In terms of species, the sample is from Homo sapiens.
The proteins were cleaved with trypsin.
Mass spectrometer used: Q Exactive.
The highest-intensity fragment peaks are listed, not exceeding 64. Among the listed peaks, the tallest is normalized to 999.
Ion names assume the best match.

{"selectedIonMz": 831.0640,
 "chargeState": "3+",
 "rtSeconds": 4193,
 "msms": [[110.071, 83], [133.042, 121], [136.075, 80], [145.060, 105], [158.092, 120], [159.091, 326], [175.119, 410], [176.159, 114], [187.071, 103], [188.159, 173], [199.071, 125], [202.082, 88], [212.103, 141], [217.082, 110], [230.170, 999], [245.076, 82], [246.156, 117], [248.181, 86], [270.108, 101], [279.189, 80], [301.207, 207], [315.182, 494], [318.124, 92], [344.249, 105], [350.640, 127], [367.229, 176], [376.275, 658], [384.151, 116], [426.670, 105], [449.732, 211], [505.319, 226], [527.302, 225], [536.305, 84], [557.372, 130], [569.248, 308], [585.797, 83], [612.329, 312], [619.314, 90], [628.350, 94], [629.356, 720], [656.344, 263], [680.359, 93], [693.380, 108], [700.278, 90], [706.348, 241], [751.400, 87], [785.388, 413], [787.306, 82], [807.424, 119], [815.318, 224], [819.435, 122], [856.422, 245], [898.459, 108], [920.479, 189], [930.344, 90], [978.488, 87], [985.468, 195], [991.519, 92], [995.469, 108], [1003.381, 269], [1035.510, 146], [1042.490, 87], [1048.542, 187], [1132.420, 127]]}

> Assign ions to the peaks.
y1-NH3 at 158.09; y1 at 175.12; int. SGG at 202.08; tag ion at 230.17; y2 at 246.16; b1 at 301.21; b3 at 527.30; y6 at 619.31; a4 at 628.35; b4 at 656.34; y7 at 706.35; b5 at 785.39; y8 at 819.44; b6 at 856.42; y9 at 920.48; b7 at 985.47; y10 at 991.52; b8 at 1042.49; y11 at 1048.54

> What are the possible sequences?
[TMT6plex]-APEEEAEGESGGAGATLSSAQSAR
Conf.: very high, 99%

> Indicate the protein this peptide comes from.
Isoform 1 of PHD finger protein 1 (PHF1, O43189-2), residues 371 to 394.

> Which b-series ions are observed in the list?
b1, b3, b4, b5, b6, b7 and b8.

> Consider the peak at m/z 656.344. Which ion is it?
m/z 656.344 corresponds to b4, i.e. the first 4 residues (APEE), charge 1+.

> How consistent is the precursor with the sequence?
A theoretical m/z of 831.0630 puts the error at +1.1 ppm.